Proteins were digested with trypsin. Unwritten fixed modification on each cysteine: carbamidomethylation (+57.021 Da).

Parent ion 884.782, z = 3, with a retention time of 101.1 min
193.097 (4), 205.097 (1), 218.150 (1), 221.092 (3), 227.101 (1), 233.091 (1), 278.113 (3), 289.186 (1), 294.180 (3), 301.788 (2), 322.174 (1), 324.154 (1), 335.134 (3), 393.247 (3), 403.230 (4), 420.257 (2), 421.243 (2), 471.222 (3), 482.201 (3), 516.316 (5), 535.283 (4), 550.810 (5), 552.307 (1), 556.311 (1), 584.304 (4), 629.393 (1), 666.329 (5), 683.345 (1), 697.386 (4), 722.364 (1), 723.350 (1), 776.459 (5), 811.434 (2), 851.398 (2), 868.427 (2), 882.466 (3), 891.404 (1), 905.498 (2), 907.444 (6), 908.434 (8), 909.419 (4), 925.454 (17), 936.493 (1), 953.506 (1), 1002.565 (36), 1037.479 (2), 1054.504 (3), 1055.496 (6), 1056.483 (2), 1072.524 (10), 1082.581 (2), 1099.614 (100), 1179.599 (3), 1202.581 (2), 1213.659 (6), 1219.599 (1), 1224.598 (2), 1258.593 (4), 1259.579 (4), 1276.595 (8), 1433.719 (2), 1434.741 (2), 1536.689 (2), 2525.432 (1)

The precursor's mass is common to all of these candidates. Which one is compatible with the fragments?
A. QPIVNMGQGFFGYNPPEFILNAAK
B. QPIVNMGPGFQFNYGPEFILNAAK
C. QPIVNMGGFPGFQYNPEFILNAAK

A (QPIVNMGQGFFGYNPPEFILNAAK).

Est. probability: 0.99
Ion assignments: int. GY-CO (193.10), int. GF (205.10), y2 (218.15), int. GY (221.09), int. PE (227.10), int. YN (278.11), y3 (289.19), b3-NH3 (322.17), int. PPE (324.15), int. GYN (335.13), y4 (403.23), b4-H2O (420.26), b4-NH3 (421.24), int. PPEF (471.22), int. FGYN (482.20), y5 (516.32), b5-NH3 (535.28), b5 (552.31), int. PPEFI (584.30), y6 (629.39), b6-NH3 (666.33), b6 (683.35), int. PPEFIL (697.39), b7-H2O (722.36), b7-NH3 (723.35), y7 (776.46), b8-NH3 (851.40), b8 (868.43), y8 (905.50), b9-H2O (907.44), b9-NH3 (908.43), b9 (925.45), y9 (1002.57), b10-H2O (1054.50), b10-NH3 (1055.50), b10 (1072.52), y10-NH3 (1082.58), y10 (1099.61), b11-NH3 (1202.58), y11 (1213.66), b11 (1219.60), b12-H2O (1258.59), b12-NH3 (1259.58), b12 (1276.60), y13 (1433.72), b14-NH3 (1536.69)